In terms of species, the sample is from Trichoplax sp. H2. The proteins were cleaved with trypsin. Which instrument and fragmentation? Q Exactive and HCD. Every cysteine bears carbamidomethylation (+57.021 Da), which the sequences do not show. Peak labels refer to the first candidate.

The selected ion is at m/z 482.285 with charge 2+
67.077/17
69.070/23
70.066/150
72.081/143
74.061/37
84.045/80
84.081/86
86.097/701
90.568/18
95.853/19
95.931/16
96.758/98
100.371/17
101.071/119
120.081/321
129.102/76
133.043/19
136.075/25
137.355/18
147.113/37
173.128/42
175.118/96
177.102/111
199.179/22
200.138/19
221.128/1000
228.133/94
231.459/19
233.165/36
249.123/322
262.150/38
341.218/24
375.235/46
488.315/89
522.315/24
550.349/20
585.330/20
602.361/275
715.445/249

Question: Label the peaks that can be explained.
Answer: 74.061 (a1), 86.097 (imm. L/I), 120.081 (imm. F), 175.118 (y1), 200.138 (internal IN-CO), 221.128 (a2), 228.133 (internal IN), 249.123 (b2), 262.150 (y2), 341.218 (internal INL), 375.235 (y3), 488.315 (y4), 585.330 (y5-NH3), 602.361 (y5), 715.445 (y6)

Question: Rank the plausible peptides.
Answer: TFINLISR (prob. 0.99)

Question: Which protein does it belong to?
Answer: V-type proton ATPase subunit H (TRIADDRAFT_36227, B3S152, Trichoplax adhaerens), residues 58 to 65.

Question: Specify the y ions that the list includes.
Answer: y1, y2, y3, y4, y5 and y6.

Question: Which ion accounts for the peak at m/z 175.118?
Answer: Peak at m/z 175.118, assigned y1: the last residue (R), charge 1+.

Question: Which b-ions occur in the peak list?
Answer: b2.